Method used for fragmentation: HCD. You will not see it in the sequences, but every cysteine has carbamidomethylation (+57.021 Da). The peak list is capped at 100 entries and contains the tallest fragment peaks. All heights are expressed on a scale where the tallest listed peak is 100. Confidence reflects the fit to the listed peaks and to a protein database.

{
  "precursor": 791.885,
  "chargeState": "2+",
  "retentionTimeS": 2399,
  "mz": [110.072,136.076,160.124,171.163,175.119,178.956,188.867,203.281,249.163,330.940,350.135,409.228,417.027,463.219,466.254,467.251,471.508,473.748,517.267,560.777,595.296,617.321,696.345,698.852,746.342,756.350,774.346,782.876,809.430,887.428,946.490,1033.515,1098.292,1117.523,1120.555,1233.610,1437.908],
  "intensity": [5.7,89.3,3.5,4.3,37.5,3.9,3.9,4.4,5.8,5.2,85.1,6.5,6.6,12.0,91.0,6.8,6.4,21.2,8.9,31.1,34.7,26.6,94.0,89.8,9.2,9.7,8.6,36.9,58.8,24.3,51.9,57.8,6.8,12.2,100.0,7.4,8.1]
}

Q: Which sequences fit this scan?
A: ADYLSSHLTEGPHR 99%

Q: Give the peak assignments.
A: 110.072 -> immonium H | 136.076 -> immonium Y | 175.119 -> y1 | 350.135 -> b3 | 409.228 -> y3 | 463.219 -> b4 | 466.254 -> y4 | 473.748 -> y8 2+ | 517.267 -> y9 2+ | 560.777 -> y10 2+ | 595.296 -> y5 | 617.321 -> y11 2+ | 696.345 -> y6 | 698.852 -> y12 2+ | 774.346 -> b7 | 782.876 -> precursor-H2O 2+ | 809.430 -> y7 | 887.428 -> b8 | 946.490 -> y8 | 1033.515 -> y9 | 1117.523 -> b10 | 1120.555 -> y10

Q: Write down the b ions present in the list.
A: b3, b4, b7, b8 and b10.

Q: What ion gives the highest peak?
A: The ion y10 accounts for m/z 1120.555: the last 10 residues (SSHLTEGPHR), charge 1+.